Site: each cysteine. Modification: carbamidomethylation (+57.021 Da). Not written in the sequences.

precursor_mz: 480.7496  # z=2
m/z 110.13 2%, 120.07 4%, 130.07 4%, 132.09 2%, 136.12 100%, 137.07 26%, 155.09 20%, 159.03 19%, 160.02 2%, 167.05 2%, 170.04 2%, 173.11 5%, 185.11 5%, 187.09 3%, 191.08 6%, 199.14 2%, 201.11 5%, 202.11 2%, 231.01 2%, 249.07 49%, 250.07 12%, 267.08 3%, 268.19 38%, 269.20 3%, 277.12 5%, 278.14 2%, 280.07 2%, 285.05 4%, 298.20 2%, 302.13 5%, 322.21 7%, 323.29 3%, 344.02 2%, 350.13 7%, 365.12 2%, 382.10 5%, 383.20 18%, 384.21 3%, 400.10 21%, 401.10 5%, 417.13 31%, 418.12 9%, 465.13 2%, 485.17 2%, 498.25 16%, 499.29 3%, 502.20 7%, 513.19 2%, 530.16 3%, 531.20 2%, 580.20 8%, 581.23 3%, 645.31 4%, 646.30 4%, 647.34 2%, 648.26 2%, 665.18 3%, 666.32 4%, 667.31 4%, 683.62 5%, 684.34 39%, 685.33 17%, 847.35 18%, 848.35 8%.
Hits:
1. LYWDDLK[+8.0142] (confidence 0.99)
Monoisotopic mass: 959.4844 Da | Backbone bonds with an ion: 6 of 6 | Protein: Transferrin receptor protein 1 (TFRC, P02786) | Species: Homo sapiens | Stretches of unproven order: none
Peaks accounted for: 155.09 is y1+, 268.19 is y2+, 383.20 is y3+, 498.25 is y4+, 684.34 is y5+, 847.35 is y6+, 277.12 is b2+, 666.32 is y5-H2O+, 667.31 is y5-NH3+, 249.07 is a2+, 136.12 is imm. Y, 159.03 is imm. W, 384.21 is y3+ isotope, 499.29 is y4+ isotope, 685.33 is y5+ isotope, 848.35 is y6+ isotope

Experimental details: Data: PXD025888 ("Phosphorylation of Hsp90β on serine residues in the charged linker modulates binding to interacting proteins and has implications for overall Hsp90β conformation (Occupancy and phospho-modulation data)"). Sample organism: Homo sapiens. The instrument used was Orbitrap Fusion. Fragment masses are of low resolution, good to about 0.5 m/z.